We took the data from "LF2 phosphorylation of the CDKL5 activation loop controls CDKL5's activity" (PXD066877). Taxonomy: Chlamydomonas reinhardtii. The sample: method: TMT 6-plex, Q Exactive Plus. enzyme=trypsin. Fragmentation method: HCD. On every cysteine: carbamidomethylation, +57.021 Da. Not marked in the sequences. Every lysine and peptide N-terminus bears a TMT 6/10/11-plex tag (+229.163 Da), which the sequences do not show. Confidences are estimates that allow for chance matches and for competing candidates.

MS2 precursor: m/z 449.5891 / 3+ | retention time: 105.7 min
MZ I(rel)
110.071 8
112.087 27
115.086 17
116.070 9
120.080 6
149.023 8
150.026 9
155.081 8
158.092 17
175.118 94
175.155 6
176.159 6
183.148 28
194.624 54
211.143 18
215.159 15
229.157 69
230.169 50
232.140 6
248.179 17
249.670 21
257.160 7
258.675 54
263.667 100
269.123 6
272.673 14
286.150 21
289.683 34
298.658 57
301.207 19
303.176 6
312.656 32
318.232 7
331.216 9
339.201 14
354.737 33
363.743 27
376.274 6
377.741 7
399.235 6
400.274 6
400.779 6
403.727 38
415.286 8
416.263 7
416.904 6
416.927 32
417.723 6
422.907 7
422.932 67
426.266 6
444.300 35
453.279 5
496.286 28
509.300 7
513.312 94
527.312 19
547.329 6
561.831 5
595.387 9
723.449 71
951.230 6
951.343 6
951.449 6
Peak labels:
| m/z | ion |
|---|---|
| 175.118 | y_1 |
| 303.176 | y_2 |
| 416.263 | y_3 |
| 513.312 | y_4 |
| 257.160 | y_4 2+ |
| 723.449 | y_6 |
| 301.207 | b_1 |
| 229.157 | b_2 2+ |
| 312.656 | b_3 2+ |
| 417.723 | b_5 2+ |
| 158.092 | y_1-NH3 |
| 286.150 | y_2-NH3 |
| 399.235 | y_3-NH3 |
| 496.286 | y_4-NH3 |
| 263.667 | b_3-H3PO4 2+ |
| 416.927 | parent-H3PO4 3+ |
| 183.148 | PI-CO internal |
| 211.143 | PI internal |
| 339.201 | PLQ internal |
| 112.087 | immonium R-NH3 |
| 230.169 | whole tag |
Match: ARS[Phospho]PIPLQR, secure
Formula: C53[13C]4H101N17[15N]O17P | Calculated mass: 1345.7434 Da | Share of listed intensity explained: 52% | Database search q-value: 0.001 | Protein: PPPDE domain-containing protein (CHLRE_12g533600v5, A0A2K3D510) | Protein positions: 809-817 | Order not fixed by the main ion series: P4-I5